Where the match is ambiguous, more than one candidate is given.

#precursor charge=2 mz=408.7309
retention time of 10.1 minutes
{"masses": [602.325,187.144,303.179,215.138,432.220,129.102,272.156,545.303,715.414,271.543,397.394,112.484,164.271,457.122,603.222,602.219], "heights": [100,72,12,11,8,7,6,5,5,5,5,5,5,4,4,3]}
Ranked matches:
* TLGIEQR | 99%
Mods: none | Theoretical neutral mass: 815.4501 Da | Mass error: -3.5 ppm | Intensity explained: 85% | Protein match: GTP cyclohydrolase 1 type 2 homolog (CPZ25_002820, A0A4P9C4P2) | Location: 118-124 | Stretches of unproven order: Q6-R7
Assignments: 187.144 a2 | 215.138 b2 | 272.156 b3 | 303.179 y2 | 432.220 y3 | 545.303 y4 | 602.325 y5 | 715.414 y6

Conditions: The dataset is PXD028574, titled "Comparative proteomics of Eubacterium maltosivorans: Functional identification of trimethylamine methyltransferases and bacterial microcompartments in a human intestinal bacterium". Taxon: Eubacterium maltosivorans. For digestion, trypsin was used. Mass spectrometer: Orbitrap Exploris 480. Fragmentation method: HCD.